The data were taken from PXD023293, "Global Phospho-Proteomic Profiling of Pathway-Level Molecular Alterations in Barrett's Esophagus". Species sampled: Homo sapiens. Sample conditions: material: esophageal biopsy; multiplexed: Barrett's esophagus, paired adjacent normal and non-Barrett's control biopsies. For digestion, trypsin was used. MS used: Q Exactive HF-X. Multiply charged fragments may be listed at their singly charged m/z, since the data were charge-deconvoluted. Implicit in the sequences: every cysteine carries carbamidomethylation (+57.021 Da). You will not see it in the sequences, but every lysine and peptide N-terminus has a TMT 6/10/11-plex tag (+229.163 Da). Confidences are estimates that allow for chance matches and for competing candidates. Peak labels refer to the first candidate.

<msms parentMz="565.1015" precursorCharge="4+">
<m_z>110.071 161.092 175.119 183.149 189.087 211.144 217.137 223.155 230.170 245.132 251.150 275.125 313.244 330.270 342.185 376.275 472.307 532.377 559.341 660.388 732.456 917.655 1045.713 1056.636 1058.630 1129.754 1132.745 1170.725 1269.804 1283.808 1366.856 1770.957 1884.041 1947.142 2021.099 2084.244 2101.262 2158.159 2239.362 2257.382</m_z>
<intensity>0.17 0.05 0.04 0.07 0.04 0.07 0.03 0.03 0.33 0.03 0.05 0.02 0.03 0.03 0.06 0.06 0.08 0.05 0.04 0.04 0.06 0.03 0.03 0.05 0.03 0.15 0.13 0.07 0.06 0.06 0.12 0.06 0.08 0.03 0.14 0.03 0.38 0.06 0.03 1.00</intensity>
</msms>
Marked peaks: y_1+ +R = 175.119 | y_2+ +K = 532.377 | y_4+ +AE = 732.456 | b_4++ = 472.307 | b_6+ +NL = 1170.725 | b_7+ +L = 1283.808 | parent+ = 2257.382 | cleaved tag = 230.170
Shortlist: {"QKVENLLLEAEKR": 0.90}
Mods: only the fixed ones
Calculated mass: 2256.3774 Da
Backbone bonds with an ion: 6 of 12
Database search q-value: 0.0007
Source protein: Rho-associated protein kinase 2 (ROCK2, O75116)